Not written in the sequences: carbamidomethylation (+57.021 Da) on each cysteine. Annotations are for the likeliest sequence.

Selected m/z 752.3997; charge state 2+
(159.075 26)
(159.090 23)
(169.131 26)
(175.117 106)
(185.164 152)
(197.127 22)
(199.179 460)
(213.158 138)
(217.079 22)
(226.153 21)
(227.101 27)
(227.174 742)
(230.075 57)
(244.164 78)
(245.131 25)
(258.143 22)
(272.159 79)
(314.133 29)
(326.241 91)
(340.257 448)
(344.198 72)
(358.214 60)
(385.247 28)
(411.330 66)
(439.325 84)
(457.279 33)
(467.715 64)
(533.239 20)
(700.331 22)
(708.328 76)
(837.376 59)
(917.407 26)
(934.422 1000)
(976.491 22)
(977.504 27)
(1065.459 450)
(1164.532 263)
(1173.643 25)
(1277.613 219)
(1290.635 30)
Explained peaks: 175.117 is y1 +R; 708.328 is y6; 837.376 is y7 +E; 934.422 is y8 +P; 467.715 is y8^2+; 1065.459 is y9 +M; 533.239 is y9^2+; 1164.532 is y10 +V; 1277.613 is y11 +L; 227.174 is b2 +LI; 340.257 is b3 +L; 439.325 is b4 +V; 199.179 is a2; 411.330 is a4; 185.164 is internal LV-CO; 213.158 is internal LV; 217.079 is internal ES; 227.101 is internal PE; 314.133 is internal PES; 326.241 is internal ILV; 344.198 is internal LVM; 457.279 is internal ILVM
Ranking: {"LILVMPESMSVER": "high, 99%"}
PTMs: none
Bonds covered: 7 of 12
Measured neutral mass: 1502.785 Da
Order not fixed by the main ion series: S8-E12

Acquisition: Digestion of the proteins employed trypsin. The spectra were recorded on Q Exactive.